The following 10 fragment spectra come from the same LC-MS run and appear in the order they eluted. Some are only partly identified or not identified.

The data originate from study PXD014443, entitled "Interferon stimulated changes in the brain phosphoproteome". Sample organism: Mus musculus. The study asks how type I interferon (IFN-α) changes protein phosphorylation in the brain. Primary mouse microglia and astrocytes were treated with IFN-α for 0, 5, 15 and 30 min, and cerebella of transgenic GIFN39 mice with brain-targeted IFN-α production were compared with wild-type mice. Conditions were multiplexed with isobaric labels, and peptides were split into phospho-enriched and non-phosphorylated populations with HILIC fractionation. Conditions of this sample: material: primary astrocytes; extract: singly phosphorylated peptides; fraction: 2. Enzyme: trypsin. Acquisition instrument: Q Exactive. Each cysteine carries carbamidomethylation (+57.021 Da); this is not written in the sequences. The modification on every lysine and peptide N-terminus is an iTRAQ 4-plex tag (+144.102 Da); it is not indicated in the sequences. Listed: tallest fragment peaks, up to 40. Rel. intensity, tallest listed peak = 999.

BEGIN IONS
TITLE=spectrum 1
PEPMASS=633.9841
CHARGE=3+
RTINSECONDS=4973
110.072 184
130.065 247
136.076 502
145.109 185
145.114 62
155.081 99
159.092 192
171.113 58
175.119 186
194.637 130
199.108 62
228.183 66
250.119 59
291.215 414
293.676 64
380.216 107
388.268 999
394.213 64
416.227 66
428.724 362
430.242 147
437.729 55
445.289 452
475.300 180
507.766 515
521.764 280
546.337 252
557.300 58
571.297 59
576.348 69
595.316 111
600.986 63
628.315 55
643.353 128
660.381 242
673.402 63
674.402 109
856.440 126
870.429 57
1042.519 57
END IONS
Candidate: GLDRSNS(ph)WVNTGPK picked at isotope +1 95%
Chemical formula: C73[13C]6H128N23[15N]2O27P
Source protein: Dedicator of cytokinesis protein 7 (Dock7, Q8R1A4)
Taxon: Mus musculus
Fragment assignments:
291.215 → y_1
388.268 → y_2
194.637 → y_2^2
445.289 → y_3
546.337 → y_4
660.381 → y_5
430.242 → b_3
293.676 → b_4^2
394.213 → b_6^2
643.353 → y_5-NH3
856.440 → b_7-H3PO4
428.724 → b_7-H3PO4^2
1042.519 → b_8-H3PO4
521.764 → b_8-H3PO4^2
571.297 → b_9-H3PO4^2
628.315 → b_10-H3PO4^2
155.081 → int(GP)
159.092 → imm W
145.109 → cleaved tag

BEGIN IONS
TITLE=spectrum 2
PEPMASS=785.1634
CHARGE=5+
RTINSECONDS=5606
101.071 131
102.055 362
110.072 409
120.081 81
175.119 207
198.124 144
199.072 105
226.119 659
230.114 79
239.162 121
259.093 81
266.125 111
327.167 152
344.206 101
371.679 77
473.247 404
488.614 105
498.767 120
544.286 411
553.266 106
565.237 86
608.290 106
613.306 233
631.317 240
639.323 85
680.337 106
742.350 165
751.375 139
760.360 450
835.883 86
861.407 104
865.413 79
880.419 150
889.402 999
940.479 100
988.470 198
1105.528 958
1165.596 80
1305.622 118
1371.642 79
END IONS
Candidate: AGAEASEEVPQTSLSSARPGTPS(ph)DHQPQEATQFER picked at isotope +2 15%; AGAEASEEVPQTSLSSARPGT(ph)PSDHQPQEATQFER picked at isotope +2 15%; AGAEASEEVPQTS(ph)LSSARPGTPSDHQPQEATQFER picked at isotope +2 15%; AGAEASEEVPQTSLSS(ph)ARPGTPSDHQPQEATQFER picked at isotope +2 15%
Fragment assignments (top candidate):
175.119 → y_1
226.119 → y_3^2
680.337 → y_5
751.375 → y_6
880.419 → y_7
1105.528 → y_9
553.266 → y_9^2
344.206 → b_3
473.247 → b_4
544.286 → b_5
631.317 → b_6
760.360 → b_7
889.402 → b_8
988.470 → b_9
608.290 → y_10-H2O^2
613.306 → b_6-H2O
742.350 → b_7-H2O
861.407 → a_8
230.114 → int(QT)
259.093 → int(EE)
266.125 → int(HQ)
327.167 → int(PQT)
101.071 → imm Q
102.055 → imm E
110.072 → imm H
120.081 → imm F

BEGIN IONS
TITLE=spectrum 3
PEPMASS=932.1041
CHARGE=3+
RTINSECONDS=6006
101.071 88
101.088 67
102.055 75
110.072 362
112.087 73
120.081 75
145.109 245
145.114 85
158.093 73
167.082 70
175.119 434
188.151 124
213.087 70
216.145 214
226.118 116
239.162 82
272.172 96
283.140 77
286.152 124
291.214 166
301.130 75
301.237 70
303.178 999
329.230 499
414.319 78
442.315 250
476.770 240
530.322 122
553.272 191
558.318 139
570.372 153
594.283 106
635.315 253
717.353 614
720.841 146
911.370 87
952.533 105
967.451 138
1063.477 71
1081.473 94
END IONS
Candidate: ALIQT(ph)CLNSPDSPPRSDPTTDQR picked at isotope +1 45%; ALIQTCLNSPDS(ph)PPRSDPTTDQR picked at isotope +1 20%; ALIQTCLNS(ph)PDSPPRSDPTTDQR picked at isotope +1 20%
Source protein: Serum response factor (Srf, Q9JM73)
Taxon: Mus musculus
Fragment assignments (top candidate):
175.119 → y_1
303.178 → y_2
717.353 → y_6
635.315 → y_11^2
216.145 → b_1
329.230 → b_2
442.315 → b_3
570.372 → b_4
158.093 → y_1-NH3
286.152 → y_2-NH3
1063.477 → y_19-H3PO4^2
188.151 → a_1
301.237 → a_2
414.319 → a_3
213.087 → int(PD)
553.272 → int(PPRSD)
101.071 → imm Q
112.087 → imm R-NH3
145.109 → cleaved tag

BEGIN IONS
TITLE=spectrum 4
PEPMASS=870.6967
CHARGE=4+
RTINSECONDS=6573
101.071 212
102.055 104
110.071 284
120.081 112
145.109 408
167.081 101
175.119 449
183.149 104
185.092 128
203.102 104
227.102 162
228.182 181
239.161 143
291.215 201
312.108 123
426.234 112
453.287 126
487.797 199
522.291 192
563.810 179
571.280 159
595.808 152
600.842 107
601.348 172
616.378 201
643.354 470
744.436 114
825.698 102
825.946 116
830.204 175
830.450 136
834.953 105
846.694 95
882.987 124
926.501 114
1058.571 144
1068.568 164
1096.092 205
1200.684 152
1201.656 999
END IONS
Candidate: S(ph)TENVNKM(ox)PELSSFGKPSSSVQGTGLIR picked at isotope +1 80%; ST(ph)ENVNKM(ox)PELSSFGKPSSSVQGTGLIR picked at isotope +1 10%
Source protein: Rho GTPase-activating protein 12 (Arhgap12, Q8C0D4)
Taxon: Mus musculus
Fragment assignments (top candidate):
175.119 → y_1
616.378 → y_6
744.436 → y_7
1201.656 → y_12
882.987 → y_16^2
926.501 → y_17^2
1096.092 → y_20^2
312.108 → b_1
571.280 → b_7^2
522.291 → b_7-H3PO4^2
595.808 → b_8-H3PO4^2
101.071 → imm Q
102.055 → imm E
120.081 → imm F
145.109 → cleaved tag

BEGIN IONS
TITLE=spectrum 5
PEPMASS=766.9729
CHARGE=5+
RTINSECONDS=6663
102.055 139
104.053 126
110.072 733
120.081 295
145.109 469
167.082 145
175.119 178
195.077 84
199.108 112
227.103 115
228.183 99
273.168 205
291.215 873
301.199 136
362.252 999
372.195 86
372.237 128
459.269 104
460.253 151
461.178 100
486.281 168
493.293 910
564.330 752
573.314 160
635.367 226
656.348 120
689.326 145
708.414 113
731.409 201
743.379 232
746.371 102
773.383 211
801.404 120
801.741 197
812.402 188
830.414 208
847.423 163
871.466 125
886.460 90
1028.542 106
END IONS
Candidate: QVNST(ph)SSPSPEHLLAEDRVLDHAEENNAAMAK picked at isotope +2 40%; QVNSTS(ph)SPSPEHLLAEDRVLDHAEENNAAMAK picked at isotope +2 20%; QVNSTSS(ph)PSPEHLLAEDRVLDHAEENNAAMAK picked at isotope +2 15%
Fragment assignments (top candidate):
291.215 → y_1
362.252 → y_2
493.293 → y_3
564.330 → y_4
635.367 → y_5
273.168 → b_1
372.237 → b_2
486.281 → b_3
573.314 → b_4
656.348 → b_5-H3PO4
743.379 → b_6-H3PO4
830.414 → b_7-H3PO4
689.326 → b_12-H3PO4^2
199.108 → int(PE-CO)
227.103 → int(PE)
102.055 → imm E
104.053 → imm M
110.072 → imm H
145.109 → cleaved tag

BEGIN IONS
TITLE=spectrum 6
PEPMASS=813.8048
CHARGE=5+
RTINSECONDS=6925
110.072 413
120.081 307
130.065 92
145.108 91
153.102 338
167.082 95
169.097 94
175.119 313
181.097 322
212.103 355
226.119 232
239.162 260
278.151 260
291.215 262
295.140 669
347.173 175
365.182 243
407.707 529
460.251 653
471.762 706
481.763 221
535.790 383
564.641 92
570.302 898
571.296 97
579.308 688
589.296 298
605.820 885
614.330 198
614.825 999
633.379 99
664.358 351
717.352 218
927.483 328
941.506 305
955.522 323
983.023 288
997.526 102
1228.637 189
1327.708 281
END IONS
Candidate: EKSPPDQSAVPNT(ph)PPST(ph)PVKLEEDLPQEPTSR picked at isotope +2 60%; EKSPPDQSAVPNTPPS(ph)T(ph)PVKLEEDLPQEPTSR picked at isotope +2 25%
Source protein: Alpha-adducin (Add1, Q9QYC0)
Taxon: Mus musculus
Fragment assignments (top candidate):
175.119 → y_1
460.251 → y_4
589.296 → y_5
717.352 → y_6
407.707 → y_7^2
927.483 → y_8
941.506 → y_15^2
633.379 → b_3
471.762 → b_6^2
535.790 → b_7^2
579.308 → b_8^2
1228.637 → b_9
614.825 → b_9^2
1327.708 → b_10
664.358 → b_10^2
983.023 → y_16-H3PO4^2
570.302 → b_8-H2O^2
605.820 → b_9-H2O^2
212.103 → int(PN)
226.119 → int(PQ)
145.108 → cleaved tag

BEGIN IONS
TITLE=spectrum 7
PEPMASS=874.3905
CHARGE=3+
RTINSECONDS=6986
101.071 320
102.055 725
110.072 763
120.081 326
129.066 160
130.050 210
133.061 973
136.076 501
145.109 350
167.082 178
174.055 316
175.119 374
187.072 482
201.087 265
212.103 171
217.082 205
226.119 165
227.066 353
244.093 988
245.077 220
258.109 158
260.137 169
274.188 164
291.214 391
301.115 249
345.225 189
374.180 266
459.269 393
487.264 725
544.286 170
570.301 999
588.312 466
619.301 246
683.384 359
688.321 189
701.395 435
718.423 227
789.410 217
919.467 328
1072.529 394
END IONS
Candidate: QMTNS(ph)PQTSGYEPADSLEDVAR picked at isotope +1 60%; QMTNSPQTSGY(ph)EPADSLEDVAR picked at isotope +1 25%
Source protein: Rho GTPase-activating protein 29 (Arhgap29, Q8CGF1)
Taxon: Mus musculus
Fragment assignments (top candidate):
175.119 → y_1
345.225 → y_3
789.410 → y_7
1072.529 → y_10
619.301 → b_4
688.321 → b_5-H3PO4
101.071 → imm Q
102.055 → imm E
136.076 → imm Y
145.109 → cleaved tag

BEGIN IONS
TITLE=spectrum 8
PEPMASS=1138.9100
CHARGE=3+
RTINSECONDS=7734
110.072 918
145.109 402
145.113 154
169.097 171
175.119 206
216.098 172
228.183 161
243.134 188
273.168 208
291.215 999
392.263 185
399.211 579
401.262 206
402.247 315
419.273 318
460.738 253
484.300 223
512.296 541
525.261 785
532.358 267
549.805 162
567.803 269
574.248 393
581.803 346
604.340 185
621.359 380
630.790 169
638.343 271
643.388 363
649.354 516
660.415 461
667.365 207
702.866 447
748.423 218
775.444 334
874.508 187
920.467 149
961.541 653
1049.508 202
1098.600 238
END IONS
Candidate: QGS(ph)LHVGDEILEINGTNVTNHSVDQLQK picked at isotope +1 99%
Chemical formula: C136[13C]6H234N41[15N]2O52P
Source protein: 55 kDa erythrocyte membrane protein (Mpp1, P70290)
Taxon: Mus musculus
Fragment assignments:
291.215 → y_1
419.273 → y_2
532.358 → y_3
660.415 → y_4
775.444 → y_5
874.508 → y_6
961.541 → y_7
1098.600 → y_8
549.805 → y_8^2
273.168 → b_1
574.248 → b_9^2
630.790 → b_10^2
401.262 → y_2-H2O
402.247 → y_2-NH3
643.388 → y_4-NH3
399.211 → b_3-H3PO4
512.296 → b_4-H3PO4
649.354 → b_5-H3PO4
748.423 → b_6-H3PO4
920.467 → b_8-H3PO4
460.738 → b_8-H3PO4^2
1049.508 → b_9-H3PO4
525.261 → b_9-H3PO4^2
581.803 → b_10-H3PO4^2
638.343 → b_11-H3PO4^2
702.866 → b_12-H3PO4^2
216.098 → int(TN)
243.134 → int(EI)
110.072 → imm H
145.109 → cleaved tag

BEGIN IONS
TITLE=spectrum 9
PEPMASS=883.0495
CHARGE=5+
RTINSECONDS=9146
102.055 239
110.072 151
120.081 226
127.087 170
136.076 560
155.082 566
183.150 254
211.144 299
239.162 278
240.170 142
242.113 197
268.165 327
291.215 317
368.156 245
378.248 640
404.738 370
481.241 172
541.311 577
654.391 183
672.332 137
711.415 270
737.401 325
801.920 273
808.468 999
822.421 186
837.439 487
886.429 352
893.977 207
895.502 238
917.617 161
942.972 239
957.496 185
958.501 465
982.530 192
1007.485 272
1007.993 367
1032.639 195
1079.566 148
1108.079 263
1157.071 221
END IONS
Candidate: KKLDDQS(ph)EDEALELEGPLIMPGSGSIYSSPGLYSK picked at isotope +1 99%
Chemical formula: C180[13C]12H310N43[15N]4O66PS
Source protein: Fermitin family homolog 2 (Fermt2, Q8CIB5)
Taxon: Mus musculus
Fragment assignments:
291.215 → y_1
378.248 → y_2
541.311 → y_3
654.391 → y_4
711.415 → y_5
808.468 → y_6
404.738 → y_6^2
895.502 → y_7
982.530 → y_8
822.421 → y_15^2
917.617 → b_4
1032.639 → b_5
886.429 → b_11^2
942.972 → b_12^2
1007.485 → b_13^2
1157.071 → b_16^2
737.401 → b_9-H3PO4^2
801.920 → b_10-H3PO4^2
837.439 → b_11-H3PO4^2
893.977 → b_12-H3PO4^2
958.501 → b_13-H3PO4^2
1079.566 → b_15-H3PO4^2
1108.079 → b_16-H3PO4^2
127.087 → int(GP-CO)
155.082 → int(GP)
183.150 → int(PL-CO)
211.144 → int(PL)
242.113 → int(PGS)
268.165 → int(GPL)
102.055 → imm E
136.076 → imm Y
1007.993 → b_13^2 iso1

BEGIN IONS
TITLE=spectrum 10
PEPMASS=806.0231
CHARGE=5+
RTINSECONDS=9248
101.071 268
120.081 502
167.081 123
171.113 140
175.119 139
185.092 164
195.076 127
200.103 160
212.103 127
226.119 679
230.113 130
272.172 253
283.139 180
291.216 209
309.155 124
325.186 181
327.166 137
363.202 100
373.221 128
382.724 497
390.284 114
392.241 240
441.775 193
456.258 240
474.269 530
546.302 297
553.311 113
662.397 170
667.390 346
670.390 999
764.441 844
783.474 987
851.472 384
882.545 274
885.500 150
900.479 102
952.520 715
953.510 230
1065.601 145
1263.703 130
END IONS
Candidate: EVTPVLVAQTQSSGPQTSTTPQVLS(ph)PTITSPPNALPR picked at isotope +2 75%
Fragment assignments:
175.119 → y_1
272.172 → y_2
667.390 → y_6
764.441 → y_7
382.724 → y_7^2
851.472 → y_8
952.520 → y_9
1065.601 → y_10
1263.703 → y_12
373.221 → b_2
474.269 → b_3
670.390 → b_5
783.474 → b_6
882.545 → b_7
885.500 → y_17-H3PO4^2
456.258 → b_3-H2O
553.311 → b_4-H2O
167.081 → int(SP-H2O)
171.113 → int(VA)
185.092 → int(SP)
200.103 → int(AQ)
212.103 → int(PN)
226.119 → int(PQ)
230.113 → int(QT)
283.139 → int(GPQ)
309.155 → int(PPN)
325.186 → int(PQV)
327.166 → int(PQT)
101.071 → imm Q